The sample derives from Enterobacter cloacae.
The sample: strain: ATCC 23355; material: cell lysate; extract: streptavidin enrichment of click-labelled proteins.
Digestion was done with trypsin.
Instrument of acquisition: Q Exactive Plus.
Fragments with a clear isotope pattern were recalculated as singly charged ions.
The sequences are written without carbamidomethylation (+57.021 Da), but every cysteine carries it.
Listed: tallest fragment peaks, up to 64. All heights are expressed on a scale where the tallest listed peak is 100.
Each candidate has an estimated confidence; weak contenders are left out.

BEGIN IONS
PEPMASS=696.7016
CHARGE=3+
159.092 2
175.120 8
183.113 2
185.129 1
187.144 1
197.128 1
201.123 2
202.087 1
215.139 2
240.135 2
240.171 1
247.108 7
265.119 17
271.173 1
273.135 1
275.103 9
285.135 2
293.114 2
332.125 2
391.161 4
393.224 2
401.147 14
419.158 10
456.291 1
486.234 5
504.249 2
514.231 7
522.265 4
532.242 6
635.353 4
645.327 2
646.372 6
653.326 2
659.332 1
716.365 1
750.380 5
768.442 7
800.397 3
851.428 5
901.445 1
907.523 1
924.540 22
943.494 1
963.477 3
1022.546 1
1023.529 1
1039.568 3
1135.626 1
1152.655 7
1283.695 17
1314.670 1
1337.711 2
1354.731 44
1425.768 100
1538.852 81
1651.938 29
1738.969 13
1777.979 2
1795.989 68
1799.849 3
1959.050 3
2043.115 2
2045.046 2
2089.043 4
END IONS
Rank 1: EYGSLLAAMIDRPQSPALR - 0.99
Mods: none; Precursor error: -0.2 ppm; Cleavages seen: 14 of 18
Peaks accounted for: 175.120 -> y1; 183.113 -> internal SL-H2O; 185.129 -> internal LA; 201.123 -> internal SL; 265.119 -> a2; 275.103 -> b2-H2O; 293.114 -> b2; 332.125 -> b3-H2O; 419.158 -> b4-H2O; 456.291 -> y4; 532.242 -> b5-H2O; 645.327 -> b6-H2O; 716.365 -> b7-H2O; 768.442 -> y7; 924.540 -> y8; 1022.546 -> y9-NH3; 1039.568 -> y9; 1135.626 -> y10-NH3; 1152.655 -> y10; 1283.695 -> y11; 1337.711 -> y12-NH3; 1354.731 -> y12; 1425.768 -> y13; 1538.852 -> y14; 1651.938 -> y15; 1738.969 -> y16; 1777.979 -> y17-H2O; 1795.989 -> y17; 1959.050 -> y18